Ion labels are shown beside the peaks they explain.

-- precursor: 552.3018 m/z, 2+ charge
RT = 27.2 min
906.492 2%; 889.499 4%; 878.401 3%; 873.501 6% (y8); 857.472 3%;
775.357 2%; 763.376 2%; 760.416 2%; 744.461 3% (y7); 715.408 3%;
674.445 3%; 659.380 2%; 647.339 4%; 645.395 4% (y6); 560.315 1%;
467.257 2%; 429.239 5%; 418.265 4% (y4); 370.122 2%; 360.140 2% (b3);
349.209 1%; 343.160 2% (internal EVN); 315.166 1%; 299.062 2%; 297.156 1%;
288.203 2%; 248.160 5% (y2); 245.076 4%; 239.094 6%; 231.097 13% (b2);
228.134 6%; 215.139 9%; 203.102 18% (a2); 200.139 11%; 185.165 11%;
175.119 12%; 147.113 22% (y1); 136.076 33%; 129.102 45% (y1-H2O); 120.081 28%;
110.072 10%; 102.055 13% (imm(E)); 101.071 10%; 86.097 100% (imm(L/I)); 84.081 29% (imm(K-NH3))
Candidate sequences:
1) TEEVNIGLTK, probability 0.99
Modifications: none
Monoisotopic mass: 1102.5870 Da
Bonds covered: 6 of 9
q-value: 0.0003
Measured neutral mass: 1102.589 Da
Residues the ladder does not order: T1-E2, N5-I6, G7-L8

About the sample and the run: Enzymatic digestion was performed using trypsin. Instrument = Q Exactive HF.